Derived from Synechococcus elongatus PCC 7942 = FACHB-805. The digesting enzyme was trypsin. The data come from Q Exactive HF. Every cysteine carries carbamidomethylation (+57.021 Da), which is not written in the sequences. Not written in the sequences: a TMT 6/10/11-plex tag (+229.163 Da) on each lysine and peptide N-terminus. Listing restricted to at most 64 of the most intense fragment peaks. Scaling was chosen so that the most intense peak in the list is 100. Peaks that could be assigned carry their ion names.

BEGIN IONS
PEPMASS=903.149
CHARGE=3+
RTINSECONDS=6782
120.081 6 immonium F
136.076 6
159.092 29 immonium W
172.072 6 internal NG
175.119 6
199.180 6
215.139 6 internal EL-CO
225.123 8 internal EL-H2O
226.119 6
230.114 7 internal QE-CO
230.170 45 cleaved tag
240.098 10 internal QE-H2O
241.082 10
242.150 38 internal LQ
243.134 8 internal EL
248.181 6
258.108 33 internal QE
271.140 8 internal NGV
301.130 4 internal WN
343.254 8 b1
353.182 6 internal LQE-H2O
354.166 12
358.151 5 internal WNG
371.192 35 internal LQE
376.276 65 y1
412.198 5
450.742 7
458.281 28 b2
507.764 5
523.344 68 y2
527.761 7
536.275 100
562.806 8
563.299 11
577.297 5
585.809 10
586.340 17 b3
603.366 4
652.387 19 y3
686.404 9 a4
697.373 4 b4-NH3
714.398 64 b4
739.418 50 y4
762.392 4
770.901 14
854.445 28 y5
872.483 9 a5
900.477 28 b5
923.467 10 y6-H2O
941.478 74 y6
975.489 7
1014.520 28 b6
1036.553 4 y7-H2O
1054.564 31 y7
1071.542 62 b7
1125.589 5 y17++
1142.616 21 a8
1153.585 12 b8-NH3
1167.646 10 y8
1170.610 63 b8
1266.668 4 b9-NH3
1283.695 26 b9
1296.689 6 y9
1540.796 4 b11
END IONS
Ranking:
- LDQQWNGVLQELISDSEFK (high, 99%)
PTMs: only the fixed ones; Chemical formula: C116[13C]8H193N27[15N]2O38; Backbone bonds with an ion: 18 of 18